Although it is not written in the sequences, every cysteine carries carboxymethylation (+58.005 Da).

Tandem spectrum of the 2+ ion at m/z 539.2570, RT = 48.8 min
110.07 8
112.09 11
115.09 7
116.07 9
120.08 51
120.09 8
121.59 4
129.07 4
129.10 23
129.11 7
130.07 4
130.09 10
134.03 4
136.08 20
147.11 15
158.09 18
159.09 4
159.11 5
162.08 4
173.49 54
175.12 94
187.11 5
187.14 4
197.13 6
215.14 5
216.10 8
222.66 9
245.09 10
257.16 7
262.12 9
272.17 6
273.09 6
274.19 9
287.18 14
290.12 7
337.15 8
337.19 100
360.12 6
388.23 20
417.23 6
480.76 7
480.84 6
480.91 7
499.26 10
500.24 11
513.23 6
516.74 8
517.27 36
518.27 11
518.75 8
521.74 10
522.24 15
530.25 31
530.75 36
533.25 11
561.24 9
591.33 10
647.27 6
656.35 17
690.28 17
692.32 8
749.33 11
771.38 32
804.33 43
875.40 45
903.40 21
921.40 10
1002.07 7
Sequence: (fo)-NFDRENVR
Chance of being right: 85%
Molecular formula: C44H68N16O16 | Calculated mass: 1076.4999 Da | Precursor mass error: -0.4 ppm | Explained intensity: 60% | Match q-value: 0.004 | Source protein: Eukaryotic translation initiation factor 5B (EIF5B, O60841) | Position in protein: 687-694 | Order taken from the database: N1-F2
Fragment matches: 112.09 = Imm-R-NH3 | 120.08 = Imm-F | 129.11 = Imm-R | 158.09 = y1-NH3 | 175.12 = y1 | 257.16 = y2-NH3 | 262.12 = a2 | 273.09 = b2-NH3 | 274.19 = y2 | 290.12 = b2 | 337.19 = y5^2+ | 388.23 = y3 | 499.26 = y4-H2O | 517.27 = y4 | 530.25 = prec-H2O^2+ | 530.75 = prec-NH3^2+ | 561.24 = b4 | 656.35 = y5-NH3 | 690.28 = b5 | 771.38 = y6-NH3 | 804.33 = b6 | 875.40 = a7 | 903.40 = b7

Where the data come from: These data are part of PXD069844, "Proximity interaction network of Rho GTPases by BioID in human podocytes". Sample species: Homo sapiens. Sample conditions: material: immortalized podocytes, streptavidin pulldown; treatment: BioID bait Cdc42; genotype: wild type. Digestion protease: trypsin. Measurements were performed with Orbitrap Fusion as the instrument.